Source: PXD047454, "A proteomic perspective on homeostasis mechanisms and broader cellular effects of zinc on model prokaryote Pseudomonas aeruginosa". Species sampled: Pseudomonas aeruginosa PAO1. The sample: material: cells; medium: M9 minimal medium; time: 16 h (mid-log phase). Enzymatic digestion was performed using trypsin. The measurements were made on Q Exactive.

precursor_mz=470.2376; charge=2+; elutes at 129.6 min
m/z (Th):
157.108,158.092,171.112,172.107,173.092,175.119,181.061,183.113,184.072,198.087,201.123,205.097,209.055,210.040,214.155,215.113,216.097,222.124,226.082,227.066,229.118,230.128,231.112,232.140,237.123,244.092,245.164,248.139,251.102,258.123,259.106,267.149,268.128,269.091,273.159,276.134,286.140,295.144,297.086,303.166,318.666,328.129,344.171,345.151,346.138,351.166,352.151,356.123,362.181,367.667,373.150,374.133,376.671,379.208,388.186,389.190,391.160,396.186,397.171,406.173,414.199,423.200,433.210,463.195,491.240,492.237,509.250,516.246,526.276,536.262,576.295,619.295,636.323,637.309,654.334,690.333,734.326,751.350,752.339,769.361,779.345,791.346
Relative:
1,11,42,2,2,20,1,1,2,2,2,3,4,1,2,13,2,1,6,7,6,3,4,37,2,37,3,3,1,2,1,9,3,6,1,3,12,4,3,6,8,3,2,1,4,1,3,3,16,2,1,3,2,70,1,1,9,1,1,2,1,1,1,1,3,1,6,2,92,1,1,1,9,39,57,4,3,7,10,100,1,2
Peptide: GLDQFFGR
Estimated confidence: firm
Could also be: none found
Molecular formula: C43H62N12O12
Theoretical neutral mass: 938.4610 Da
Mass error: -0.4 ppm
Explained intensity: 83%
Cleavages seen: 6 of 7
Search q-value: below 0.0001
Protein match: Small ribosomal subunit protein uS9 (rpsI, Q9HVY3)
Protein positions: 34-41
Taxon: Pseudomonas aeruginosa
Observed mass: 938.461 Da
Order taken from the database: G1-L2
Fragment annotation: 175.119 y1; 232.140 y2; 379.208 y3; 526.276 y4; 654.334 y5; 769.361 y6; 171.112 b2; 286.140 b3; 414.199 b4; 157.108 y1-18; 158.092 y1-17; 215.113 y2-17; 362.181 y3-17; 509.250 y4-17; 637.309 y5-17; 751.350 y6-18; 752.339 y6-17; 376.671 y6-17(2+); 433.210 y7-17(2+); 268.128 b3-18; 396.186 b4-18; 397.171 b4-17; 201.123 internal-LD-28; 205.097 internal-FG; 216.097 internal-DQ-28; 229.118 internal-LD; 244.092 internal-DQ; 248.139 internal-QF-28; 267.149 internal-FF-28; 276.134 internal-QF; 295.144 internal-FF; 391.160 internal-DQF; 423.200 internal-QFF